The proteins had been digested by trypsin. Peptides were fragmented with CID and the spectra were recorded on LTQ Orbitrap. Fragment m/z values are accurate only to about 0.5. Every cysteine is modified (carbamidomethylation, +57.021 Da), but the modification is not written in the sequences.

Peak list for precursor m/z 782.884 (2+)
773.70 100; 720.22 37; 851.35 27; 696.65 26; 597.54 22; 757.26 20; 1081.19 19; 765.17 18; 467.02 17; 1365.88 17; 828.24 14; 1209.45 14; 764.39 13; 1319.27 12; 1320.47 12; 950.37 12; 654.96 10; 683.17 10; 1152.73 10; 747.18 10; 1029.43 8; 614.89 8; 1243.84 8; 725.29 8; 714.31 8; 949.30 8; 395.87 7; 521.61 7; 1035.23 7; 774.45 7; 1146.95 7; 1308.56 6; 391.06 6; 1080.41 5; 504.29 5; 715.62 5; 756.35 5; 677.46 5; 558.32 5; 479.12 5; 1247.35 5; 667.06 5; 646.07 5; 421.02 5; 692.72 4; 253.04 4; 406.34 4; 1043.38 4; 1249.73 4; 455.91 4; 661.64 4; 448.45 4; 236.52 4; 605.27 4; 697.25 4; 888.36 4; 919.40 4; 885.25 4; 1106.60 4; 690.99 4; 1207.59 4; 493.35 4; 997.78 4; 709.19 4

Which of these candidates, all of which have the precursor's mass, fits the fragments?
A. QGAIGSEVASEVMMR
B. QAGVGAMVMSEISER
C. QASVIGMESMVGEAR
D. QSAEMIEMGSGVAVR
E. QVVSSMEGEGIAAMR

B. Tally of matched b and y ions: 3 for A, 15 for B, 3 for C, 0 for D and 3 for E.

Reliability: 99%
Identified fragments: 391.06 y3 | 467.02 b6-NH3 or y8-H2O^2+ | 504.29 y4 | 605.27 y11^2+ | 654.96 y12^2+ | 683.17 y13^2+ | 697.25 b8-NH3 | 714.31 b8 | 720.22 y6 | 773.70 prec-H2O^2+ | 828.24 b9-NH3 | 851.35 y7 | 950.37 y8 | 1043.38 b11-H2O | 1209.45 y11 | 1308.56 y12